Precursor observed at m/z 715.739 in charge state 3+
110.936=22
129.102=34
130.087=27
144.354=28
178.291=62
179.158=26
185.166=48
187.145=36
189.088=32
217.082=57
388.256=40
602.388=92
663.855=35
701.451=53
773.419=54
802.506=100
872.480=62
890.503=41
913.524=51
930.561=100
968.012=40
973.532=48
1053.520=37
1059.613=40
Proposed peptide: SELSKEVVTLEQTVTLLQK, probability 0.99
Modifications: none; Matched intensity: 71%; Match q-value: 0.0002; From protein: Progesterone-induced-blocking factor 1 (PIBF1, Q8WXW3); Protein positions: 300-318; Taxon: Homo sapiens; Order not fixed by the main ion series: S1-E2, L3-V7, T15-L16, L17-K19
Fragment ions:
- 129.10: y1-H2O
- 130.09: y1-NH3
- 189.09: a2
- 217.08: b2
- 388.26: y3
- 602.39: y5
- 663.86: b12-NH3²⁺
- 701.45: y6
- 773.42: b7
- 802.51: y7
- 872.48: b8
- 913.52: y8-NH3
- 930.56: y8
- 973.53: b9
- 1059.61: y9

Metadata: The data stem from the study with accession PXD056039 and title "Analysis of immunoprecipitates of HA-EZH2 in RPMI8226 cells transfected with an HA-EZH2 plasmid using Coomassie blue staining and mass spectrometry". The sample was obtained from Homo sapiens. Digest: trypsin. Fragment spectra were generated by HCD and measured on LTQ Orbitrap.